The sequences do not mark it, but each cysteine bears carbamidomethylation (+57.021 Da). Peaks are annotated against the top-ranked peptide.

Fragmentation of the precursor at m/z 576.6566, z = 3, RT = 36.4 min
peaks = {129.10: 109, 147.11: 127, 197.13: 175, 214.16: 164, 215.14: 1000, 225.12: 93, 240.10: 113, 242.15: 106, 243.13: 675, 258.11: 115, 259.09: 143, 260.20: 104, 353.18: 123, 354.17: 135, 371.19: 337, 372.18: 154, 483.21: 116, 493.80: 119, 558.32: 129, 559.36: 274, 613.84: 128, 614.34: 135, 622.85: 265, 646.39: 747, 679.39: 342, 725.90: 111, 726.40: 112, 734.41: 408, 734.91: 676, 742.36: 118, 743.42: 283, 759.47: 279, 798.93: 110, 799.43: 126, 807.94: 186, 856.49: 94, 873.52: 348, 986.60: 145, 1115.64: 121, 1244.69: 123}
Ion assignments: 147.11 = y1+; 260.20 = y2+; 559.36 = y5+; 646.39 = y6+; 759.47 = y7+; 873.52 = y8+; 986.60 = y9+; 493.80 = y9++; 1115.64 = y10+; 558.32 = y10++; 1244.69 = y11+; 622.85 = y11++; 679.39 = y12++; 743.42 = y13++; 807.94 = y14++; 243.13 = b2+; 371.19 = b3+; 742.36 = b6+; 129.10 = y1-H2O+; 856.49 = y8-NH3+; 613.84 = y11-H2O++; 614.34 = y11-NH3++; 734.41 = y13-H2O++; 734.91 = y13-NH3++; 798.93 = y14-H2O++; 225.12 = b2-H2O+; 353.18 = b3-H2O+; 354.17 = b3-NH3+; 215.14 = a2+; 214.16 = internal QL-CO; 240.10 = internal EQ-H2O; 242.15 = internal QL; 258.11 = internal EQ; 259.09 = internal EE; 372.18 = internal LEE; 799.43 = y14-H2O++ isotope
Potential peptides:
1) LEQLEELNLSGNKLK [firm, 99%]
Calculated monoisotopic mass: 1726.9465 Da | Matched intensity: 94% | Measured neutral mass: 1726.948 Da

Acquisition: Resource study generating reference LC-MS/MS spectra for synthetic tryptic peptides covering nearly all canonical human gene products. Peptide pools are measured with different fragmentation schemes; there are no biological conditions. Sample details: run type: standard. The spectra were recorded with HCD fragmentation. Material: synthetic peptides.